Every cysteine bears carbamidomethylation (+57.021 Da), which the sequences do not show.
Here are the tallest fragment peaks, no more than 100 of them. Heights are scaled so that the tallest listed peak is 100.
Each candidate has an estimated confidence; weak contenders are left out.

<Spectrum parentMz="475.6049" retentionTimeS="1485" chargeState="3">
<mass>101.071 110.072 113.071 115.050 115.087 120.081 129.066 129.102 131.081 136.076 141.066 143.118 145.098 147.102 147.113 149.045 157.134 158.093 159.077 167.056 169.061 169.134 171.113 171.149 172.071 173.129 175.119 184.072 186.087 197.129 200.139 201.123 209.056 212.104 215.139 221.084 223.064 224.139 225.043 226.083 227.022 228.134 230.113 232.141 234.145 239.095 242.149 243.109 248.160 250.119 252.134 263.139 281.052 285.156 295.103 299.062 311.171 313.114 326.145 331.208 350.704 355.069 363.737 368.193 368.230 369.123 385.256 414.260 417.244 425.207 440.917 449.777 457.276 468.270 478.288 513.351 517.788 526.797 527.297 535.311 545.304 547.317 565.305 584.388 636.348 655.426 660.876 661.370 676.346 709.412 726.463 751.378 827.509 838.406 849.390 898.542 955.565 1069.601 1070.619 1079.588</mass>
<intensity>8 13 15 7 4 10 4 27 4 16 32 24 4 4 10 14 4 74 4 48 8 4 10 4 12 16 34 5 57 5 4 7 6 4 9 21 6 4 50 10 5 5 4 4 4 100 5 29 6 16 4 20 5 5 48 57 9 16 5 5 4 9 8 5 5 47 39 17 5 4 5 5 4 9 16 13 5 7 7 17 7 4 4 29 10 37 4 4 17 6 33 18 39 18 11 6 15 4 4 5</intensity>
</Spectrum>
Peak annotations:
ion	m/z
y1 +R	175.119
y3 +PL	385.256
y4 +K	513.351
y5 +A	584.388
y6 +A	655.426
y7 +A	726.463
y7++	363.737
y8 +T	827.509
y8++	414.260
y9 +A	898.542
y9++	449.777
y10 +G	955.565
y10++	478.288
y11++ +N	535.311
b2 +NA	186.087
b3 +G	243.109
y3-NH3	368.230
y11-NH3++	526.797
b2-NH3	169.061
b3-NH3	226.083
a2	158.093
internal GAT-H2O	212.104
internal GAT	230.113
internal AGL	242.149
internal GLN	285.156
y11-NH3++ isotope	527.297
Peptide call: NAGLNGATAAAKPLR 99%
Modified residues: none; Chemical formula: C60H105N21O19; Theoretical neutral mass: 1423.7896 Da; Precursor mass error: +2.3 ppm; Cleavages seen: 12 of 14; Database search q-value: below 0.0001; Stretches of unproven order: N1-A2, P13-L14

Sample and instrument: Taxon: Chlamydomonas reinhardtii. The study asks how different transition zone proteins control the protein composition of cilia in Chlamydomonas reinhardtii. Cilia were isolated from wild type and three transition zone mutants (tctn1, cep290, nphp4) and profiled by label-free proteomics. Experimental condition: strain: 21gr (CC-1690, mt+); genotype: wild type; material: cilia. The peptides result from digestion with trypsin. MS instrument: Q Exactive HF | fragmentation: HCD.